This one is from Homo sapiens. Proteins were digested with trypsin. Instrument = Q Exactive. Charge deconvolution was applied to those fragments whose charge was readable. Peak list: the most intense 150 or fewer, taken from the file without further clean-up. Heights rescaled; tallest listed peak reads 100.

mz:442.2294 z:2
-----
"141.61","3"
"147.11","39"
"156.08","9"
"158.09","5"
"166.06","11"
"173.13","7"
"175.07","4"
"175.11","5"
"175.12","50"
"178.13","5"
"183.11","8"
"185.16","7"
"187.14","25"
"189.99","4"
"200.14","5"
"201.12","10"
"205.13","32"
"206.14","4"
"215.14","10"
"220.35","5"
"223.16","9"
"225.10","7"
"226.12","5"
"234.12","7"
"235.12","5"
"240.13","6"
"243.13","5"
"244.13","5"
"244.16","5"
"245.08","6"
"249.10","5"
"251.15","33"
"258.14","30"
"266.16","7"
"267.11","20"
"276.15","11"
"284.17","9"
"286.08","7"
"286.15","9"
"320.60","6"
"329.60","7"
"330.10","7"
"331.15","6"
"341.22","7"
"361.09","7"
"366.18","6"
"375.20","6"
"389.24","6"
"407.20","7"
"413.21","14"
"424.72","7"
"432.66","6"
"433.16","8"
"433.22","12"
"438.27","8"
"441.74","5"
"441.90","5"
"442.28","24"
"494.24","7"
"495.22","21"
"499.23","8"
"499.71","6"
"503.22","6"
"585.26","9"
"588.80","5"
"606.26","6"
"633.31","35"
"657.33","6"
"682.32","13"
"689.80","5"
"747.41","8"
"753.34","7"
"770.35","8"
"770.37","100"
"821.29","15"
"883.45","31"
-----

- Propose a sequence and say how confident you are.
  LHDELEK
Chance of being right: 98%
Other possibilities: none

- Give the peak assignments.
  770.37  y(6)
147.11  y(1)
633.31  y(5)
251.15  b(2)
883.45  precursor
258.14  y(2)-H2O
495.22  b(4)
276.15  y(2)
223.16  a(2)
753.34  y(6)-NH3
366.18  b(3)
389.24  y(3)

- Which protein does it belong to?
  Solute carrier family 12 member 2 (SLC12A2, P55011), residues 246 to 252 (not unique: other genes encoding it, 1).

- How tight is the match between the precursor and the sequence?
  The deviation from the calculated m/z of 442.2296 is -0.5 ppm.

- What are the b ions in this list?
  b2, b3 and b4.

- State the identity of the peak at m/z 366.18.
  The m/z 366.18 peak is b(3), meaning the first 3 residues (LHD), charge 1+.